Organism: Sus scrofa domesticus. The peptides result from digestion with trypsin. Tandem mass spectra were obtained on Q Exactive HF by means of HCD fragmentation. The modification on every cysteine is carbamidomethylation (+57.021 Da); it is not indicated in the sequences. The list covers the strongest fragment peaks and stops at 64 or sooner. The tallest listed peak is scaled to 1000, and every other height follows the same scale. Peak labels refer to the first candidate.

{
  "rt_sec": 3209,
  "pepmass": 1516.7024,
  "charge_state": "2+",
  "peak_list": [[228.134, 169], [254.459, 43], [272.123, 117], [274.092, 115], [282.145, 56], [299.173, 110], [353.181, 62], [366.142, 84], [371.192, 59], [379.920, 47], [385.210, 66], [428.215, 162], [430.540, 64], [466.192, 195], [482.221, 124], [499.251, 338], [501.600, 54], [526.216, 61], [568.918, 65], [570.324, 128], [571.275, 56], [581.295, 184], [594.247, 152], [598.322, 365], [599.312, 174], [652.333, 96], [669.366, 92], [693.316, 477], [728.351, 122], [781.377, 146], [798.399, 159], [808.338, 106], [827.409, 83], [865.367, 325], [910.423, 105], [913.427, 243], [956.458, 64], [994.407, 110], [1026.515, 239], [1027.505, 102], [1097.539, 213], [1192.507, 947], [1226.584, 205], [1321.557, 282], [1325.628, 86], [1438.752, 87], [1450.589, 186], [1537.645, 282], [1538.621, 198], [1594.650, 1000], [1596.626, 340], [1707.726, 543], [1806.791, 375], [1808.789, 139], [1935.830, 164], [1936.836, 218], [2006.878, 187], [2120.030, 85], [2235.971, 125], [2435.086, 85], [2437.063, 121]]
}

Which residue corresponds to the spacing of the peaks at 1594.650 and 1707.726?
The distance between the peaks is 113.076, which fits the residue mass of leucine or isoleucine (L/I), 113.084.

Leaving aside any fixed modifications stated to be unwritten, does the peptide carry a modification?
No reportable modification.

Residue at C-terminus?
R, arginine.

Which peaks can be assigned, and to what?
y3 = 466.192, y4 = 594.247, y5 = 693.316, y6 = 808.338, y7 = 865.367, y8 = 994.407, y10 = 1192.507, y11 = 1321.557, y12 = 1450.589, y13 = 1537.645, y14 = 1594.650, y15 = 1707.726, y16 = 1806.791, y17 = 1935.830, y18 = 2006.878, y22 = 2435.086, b2 = 228.134, b3 = 299.173, b4 = 428.215, b5 = 499.251, b6 = 598.322, b7 = 669.366, b8 = 798.399, b9 = 913.427, b10 = 1026.515, b11 = 1097.539, b12 = 1226.584, b14 = 1438.752, b3-NH3 = 282.145, b5-NH3 = 482.221, b6-NH3 = 581.295, b7-NH3 = 652.333, b8-NH3 = 781.377, a6 = 570.324, int AEA = 272.123, int AEAV = 371.192, int LAEA = 385.210, y17 isotope = 1936.836

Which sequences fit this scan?
NLAEAVAEDLAEVLGSEEPTEGDVQCMR
Assignment confidence: 99%
Other contenders: none

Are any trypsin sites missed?
No site was missed.